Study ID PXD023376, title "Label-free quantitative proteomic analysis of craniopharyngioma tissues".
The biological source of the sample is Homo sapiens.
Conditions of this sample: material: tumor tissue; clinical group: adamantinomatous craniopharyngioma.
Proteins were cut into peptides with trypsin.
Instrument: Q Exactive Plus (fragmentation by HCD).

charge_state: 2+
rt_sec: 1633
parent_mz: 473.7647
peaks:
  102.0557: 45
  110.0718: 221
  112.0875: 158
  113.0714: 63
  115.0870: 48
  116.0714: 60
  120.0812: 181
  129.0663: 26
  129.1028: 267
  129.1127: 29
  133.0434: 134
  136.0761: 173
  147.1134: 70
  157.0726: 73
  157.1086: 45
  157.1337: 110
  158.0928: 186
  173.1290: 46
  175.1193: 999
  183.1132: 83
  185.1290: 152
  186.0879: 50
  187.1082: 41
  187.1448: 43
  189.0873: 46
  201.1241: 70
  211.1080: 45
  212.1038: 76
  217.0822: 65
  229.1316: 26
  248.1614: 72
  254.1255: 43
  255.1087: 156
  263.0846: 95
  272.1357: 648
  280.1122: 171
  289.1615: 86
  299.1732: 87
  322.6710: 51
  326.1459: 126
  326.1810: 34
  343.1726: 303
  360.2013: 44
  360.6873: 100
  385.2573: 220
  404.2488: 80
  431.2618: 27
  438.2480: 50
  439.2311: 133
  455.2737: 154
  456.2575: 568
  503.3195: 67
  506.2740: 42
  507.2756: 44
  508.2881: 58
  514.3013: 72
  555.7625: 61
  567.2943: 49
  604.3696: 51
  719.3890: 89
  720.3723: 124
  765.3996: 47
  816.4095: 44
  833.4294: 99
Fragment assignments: 129.10: y1-18 | 147.11: y1 | 211.11: b2-17 | 248.16: y2 | 360.20: y7^2+ | 404.25: y4 | 503.32: y5 | 604.37: y6 | 719.39: y7 | 816.41: y8-17 | 833.43: y8
Match: LNDTVGVTK
Probability: 0.90
Modifications: none | Elemental formula: C40H71N11O15 | Theoretical neutral mass: 945.5131 Da | Bonds covered: 7 of 8 | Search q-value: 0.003 | Protein: Laminin subunit alpha-3 (LAMA3, Q16787)